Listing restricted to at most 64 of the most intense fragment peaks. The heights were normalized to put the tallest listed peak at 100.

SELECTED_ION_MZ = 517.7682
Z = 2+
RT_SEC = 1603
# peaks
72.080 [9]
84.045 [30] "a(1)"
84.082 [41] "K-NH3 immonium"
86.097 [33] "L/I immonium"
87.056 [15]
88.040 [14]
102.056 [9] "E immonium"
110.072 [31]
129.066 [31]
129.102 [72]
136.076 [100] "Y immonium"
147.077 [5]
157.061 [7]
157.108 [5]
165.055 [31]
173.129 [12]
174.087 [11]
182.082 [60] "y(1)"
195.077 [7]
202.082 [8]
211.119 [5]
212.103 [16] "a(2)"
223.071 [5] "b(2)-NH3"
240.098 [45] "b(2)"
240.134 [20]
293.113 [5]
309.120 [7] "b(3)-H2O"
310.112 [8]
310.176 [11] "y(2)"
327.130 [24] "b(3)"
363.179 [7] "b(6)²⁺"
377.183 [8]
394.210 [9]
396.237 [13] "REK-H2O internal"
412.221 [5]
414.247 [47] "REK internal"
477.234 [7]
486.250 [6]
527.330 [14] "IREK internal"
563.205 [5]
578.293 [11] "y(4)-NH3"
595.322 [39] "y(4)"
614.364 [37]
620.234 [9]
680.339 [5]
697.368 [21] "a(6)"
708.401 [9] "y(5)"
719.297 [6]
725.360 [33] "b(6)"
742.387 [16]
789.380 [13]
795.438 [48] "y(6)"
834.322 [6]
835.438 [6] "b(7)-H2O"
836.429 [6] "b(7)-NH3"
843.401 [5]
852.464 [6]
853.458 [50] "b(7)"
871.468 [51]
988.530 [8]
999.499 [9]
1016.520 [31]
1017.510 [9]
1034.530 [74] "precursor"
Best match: [-17.0265]-QQSIREKY (prob. 99%)
Precursor mass error: +2.5 ppm
Share of listed intensity explained: 58%
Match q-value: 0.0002
Taxon: Homo sapiens
Precursor neutral mass: 1033.522 Da
Order not shown by the fragments: Q1-Q2, R5-E6

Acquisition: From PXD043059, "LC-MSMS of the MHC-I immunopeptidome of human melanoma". Source species: Homo sapiens. The sample: extract: MHC class I immunoprecipitated peptides. Keep in mind that nobody digested this sample with a protease before measuring it. Spectra were acquired on orbitrap.